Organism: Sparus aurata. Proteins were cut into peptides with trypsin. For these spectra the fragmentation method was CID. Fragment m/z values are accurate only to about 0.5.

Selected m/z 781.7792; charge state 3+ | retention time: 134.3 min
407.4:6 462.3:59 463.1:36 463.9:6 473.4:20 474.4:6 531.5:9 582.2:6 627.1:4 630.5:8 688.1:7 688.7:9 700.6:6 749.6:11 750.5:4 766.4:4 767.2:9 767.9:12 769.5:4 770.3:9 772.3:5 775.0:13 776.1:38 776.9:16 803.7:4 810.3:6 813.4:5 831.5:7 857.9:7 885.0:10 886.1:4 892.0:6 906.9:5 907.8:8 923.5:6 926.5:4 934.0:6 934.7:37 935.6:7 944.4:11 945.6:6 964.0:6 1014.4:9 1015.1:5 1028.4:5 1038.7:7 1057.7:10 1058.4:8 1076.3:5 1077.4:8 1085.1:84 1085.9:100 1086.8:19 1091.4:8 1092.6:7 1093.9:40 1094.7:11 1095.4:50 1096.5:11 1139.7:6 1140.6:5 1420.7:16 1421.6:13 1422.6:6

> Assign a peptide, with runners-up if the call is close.
- [TMT6plex]-STLVNSLFLTDIYK[TMT6plex]DR [very strong, 99%]

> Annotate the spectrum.
462.3: y5++, 531.5: b3, 627.1: y8++, 630.5: b4, 700.6: y9++, 767.9: b12++, 776.1: parent-H2O+++, 810.3: y4, 813.4: b6-H2O, 831.5: b6, 906.9: y13++, 923.5: y5, 926.5: b7-H2O, 944.4: b7, 945.6: b7 iso1, 1014.4: y15++, 1038.7: y6, 1085.1: b15++, 1091.4: b8, 1139.7: y7, 1140.6: y7 iso1, 1420.7: b11, 1421.6: b11 iso1

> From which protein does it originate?
Septin 4a (LOC115594052, A0A671X8T6), residues 216 to 231 (other genes whose proteins hold it: 2).